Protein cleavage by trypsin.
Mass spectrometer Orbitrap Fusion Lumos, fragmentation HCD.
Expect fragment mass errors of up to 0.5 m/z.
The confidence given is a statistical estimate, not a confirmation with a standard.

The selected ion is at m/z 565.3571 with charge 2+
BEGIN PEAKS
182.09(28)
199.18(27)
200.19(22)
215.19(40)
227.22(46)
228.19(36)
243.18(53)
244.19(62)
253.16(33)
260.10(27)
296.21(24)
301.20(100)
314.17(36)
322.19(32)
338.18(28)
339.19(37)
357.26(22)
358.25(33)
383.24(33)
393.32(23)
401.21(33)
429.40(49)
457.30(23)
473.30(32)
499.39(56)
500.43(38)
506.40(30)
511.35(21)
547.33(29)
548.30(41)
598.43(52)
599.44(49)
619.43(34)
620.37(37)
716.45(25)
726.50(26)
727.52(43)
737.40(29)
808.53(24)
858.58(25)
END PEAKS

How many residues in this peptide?
A total of 11 residues.

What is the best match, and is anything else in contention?
IAHALLPIPGK - confident, 99%

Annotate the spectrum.
- 301.20: y3
- 511.35: y5
- 737.40: y7
- 808.53: y8
- 473.30: y9 2+
- 322.19: b3
- 393.32: b4
- 506.40: b5
- 619.43: b6
- 716.45: b7

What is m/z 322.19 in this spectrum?
The ion b3 accounts for m/z 322.19: the first 3 residues (IAH), charge 1+.